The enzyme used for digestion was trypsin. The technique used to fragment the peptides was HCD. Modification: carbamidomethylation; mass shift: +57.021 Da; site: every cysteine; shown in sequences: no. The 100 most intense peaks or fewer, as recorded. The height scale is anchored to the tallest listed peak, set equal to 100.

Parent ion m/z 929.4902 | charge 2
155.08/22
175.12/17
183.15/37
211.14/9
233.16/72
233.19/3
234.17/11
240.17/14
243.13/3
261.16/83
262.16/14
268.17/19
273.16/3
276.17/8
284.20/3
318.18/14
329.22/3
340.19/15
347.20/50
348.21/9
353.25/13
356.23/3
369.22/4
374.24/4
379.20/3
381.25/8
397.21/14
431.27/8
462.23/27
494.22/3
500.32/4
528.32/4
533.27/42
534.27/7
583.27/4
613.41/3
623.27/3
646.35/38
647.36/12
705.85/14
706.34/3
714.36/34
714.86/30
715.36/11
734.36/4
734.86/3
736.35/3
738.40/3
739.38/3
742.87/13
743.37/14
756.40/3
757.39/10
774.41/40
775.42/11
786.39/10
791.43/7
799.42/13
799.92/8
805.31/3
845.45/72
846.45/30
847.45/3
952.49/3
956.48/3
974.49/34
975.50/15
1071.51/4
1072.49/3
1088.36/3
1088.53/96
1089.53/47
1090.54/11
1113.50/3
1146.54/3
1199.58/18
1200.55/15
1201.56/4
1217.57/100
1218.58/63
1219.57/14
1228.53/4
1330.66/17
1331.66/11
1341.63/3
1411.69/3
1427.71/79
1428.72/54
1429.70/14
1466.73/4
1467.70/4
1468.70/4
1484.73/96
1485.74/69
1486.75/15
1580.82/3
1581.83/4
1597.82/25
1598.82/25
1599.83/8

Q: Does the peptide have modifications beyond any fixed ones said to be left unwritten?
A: No modification to report.

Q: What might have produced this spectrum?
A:
1) IFLGPIENEAQLADATR (prob. 0.99)

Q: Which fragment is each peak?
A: y11 (1217.57), y10 (1088.53), y14 (1484.73), b2 (261.16), y13 (1427.71), y8 (845.45), a2 (233.16), y14 iso1 (1485.74), y11 iso1 (1218.58), y13 iso1 (1428.72), y3 (347.20), y10 iso1 (1089.53), y5 (533.27), y7 (774.41), y6 (646.35), internal PI-CO (183.15), y9 (974.49), y13++ (714.36), y8 iso1 (846.45), y13++ iso1 (714.86), y4 (462.23), y15 (1597.82), y15 iso1 (1598.82), internal GP (155.08), internal LGP (268.17), y12 (1330.66), y1 (175.12), y9 iso1 (975.50), y11-NH3 (1200.55), y14 iso2 (1486.75), internal PIE (340.19), y11 iso2 (1219.57), b2 iso1 (262.16), y14++ iso1 (743.37), internal FLG (318.18), internal GPIE (397.21), y13-NH3++ (705.85), y14++ (742.87), y15++ (799.42), y6 iso1 (647.36), y7 iso1 (775.42), y12 iso1 (1331.66), y10 iso2 (1090.54), a2 iso1 (234.17), y13++ iso2 (715.36), y7-NH3 (757.39), internal PI (211.14), y3 iso1 (348.21), y15++ iso1 (799.92), y2 (276.17), internal LGPI (381.25), b4 (431.27), y15 iso2 (1599.83), y5 iso1 (534.27), internal PIENE (583.27), y10-NH3 (1071.51), b3 (374.24), a5 (500.32), b5 (528.32), y11-NH3 iso1 (1201.56), y14-NH3 (1467.70), y14-NH3 iso1 (1468.70), y14-NH3++ (734.36), y14-H2O (1466.73), y9-H2O (956.48), y7-H2O (756.40), internal IE (243.13), y14-NH3++ iso1 (734.86), b3-H2O (356.23)

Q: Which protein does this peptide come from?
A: Uncharacterized protein (Bd0183, Q6MRA8, Bdellovibrio bacteriovorus), residues 254 to 270.

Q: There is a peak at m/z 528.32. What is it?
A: The peak at m/z 528.32 is the ion b5, which here means the first 5 residues (IFLGP), charge 1+.